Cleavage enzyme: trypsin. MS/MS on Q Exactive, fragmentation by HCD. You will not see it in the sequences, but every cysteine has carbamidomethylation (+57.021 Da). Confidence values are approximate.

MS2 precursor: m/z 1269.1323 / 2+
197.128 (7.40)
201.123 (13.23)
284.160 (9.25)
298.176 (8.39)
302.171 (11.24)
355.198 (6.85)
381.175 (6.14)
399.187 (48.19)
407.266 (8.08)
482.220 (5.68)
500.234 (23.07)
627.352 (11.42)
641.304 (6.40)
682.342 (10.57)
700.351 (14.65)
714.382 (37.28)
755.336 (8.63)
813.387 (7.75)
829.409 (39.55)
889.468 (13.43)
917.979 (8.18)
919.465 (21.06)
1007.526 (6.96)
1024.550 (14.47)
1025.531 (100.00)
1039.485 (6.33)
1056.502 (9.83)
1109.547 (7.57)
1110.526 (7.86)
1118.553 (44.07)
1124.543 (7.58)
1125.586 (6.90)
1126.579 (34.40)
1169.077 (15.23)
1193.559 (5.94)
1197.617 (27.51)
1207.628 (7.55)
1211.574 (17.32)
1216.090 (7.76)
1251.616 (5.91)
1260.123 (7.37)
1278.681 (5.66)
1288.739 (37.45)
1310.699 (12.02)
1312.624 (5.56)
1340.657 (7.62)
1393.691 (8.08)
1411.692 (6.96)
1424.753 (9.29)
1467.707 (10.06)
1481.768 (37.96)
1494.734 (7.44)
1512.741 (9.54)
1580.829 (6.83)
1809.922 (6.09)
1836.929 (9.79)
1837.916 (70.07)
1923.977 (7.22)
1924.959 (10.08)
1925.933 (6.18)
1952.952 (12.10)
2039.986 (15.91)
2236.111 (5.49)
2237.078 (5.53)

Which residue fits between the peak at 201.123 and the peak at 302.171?
Subtraction gives 101.048, which matches the residue mass of threonine (T) (101.048).

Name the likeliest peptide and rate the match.
1) TVTPVSDPCVGNLATPVN[Deamidated]SGYFIK	99%

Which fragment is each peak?
- 1025.531: y9
- 1837.916: y17
- 399.187: int. PVSD
- 1118.553: y21++
- 829.409: y7
- 1481.768: y14
- 714.382: y6
- 1126.579: y10
- 1197.617: y11
- 919.465: y17++
- 2039.986: y19
- 1169.077: y22++
- 700.351: b7
- 201.123: b2
- 1952.952: y18
- 1310.699: y12
- 627.352: y5
- 302.171: b3
- 682.342: b7-H2O
- 1056.502: b10
- 1512.741: b15
- 1424.753: y13
- 284.160: b3-H2O
- 298.176: int. VTP
- 407.266: y3
- 1393.691: b14-H2O
- 1340.657: b13
- 1109.547: y10-NH3
- 1494.734: b15-H2O
- 197.128: int. PV
- 1260.123: precursor-H2O++
- 1007.526: y9-H2O
- 1411.692: b14
- 1580.829: y15
- 641.304: int. PCVGNL
- 2236.111: y21

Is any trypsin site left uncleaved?
Missed sites: 0.

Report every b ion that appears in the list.
b2, b3, b7, b10, b13, b14 and b15.

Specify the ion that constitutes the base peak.
At m/z 1025.531: y9, corresponding to the last 9 residues (PVNSGYFIK), charge 1+.

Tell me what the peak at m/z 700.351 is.
It is b7 at m/z 700.351: the first 7 residues (TVTPVSD), charge 1+.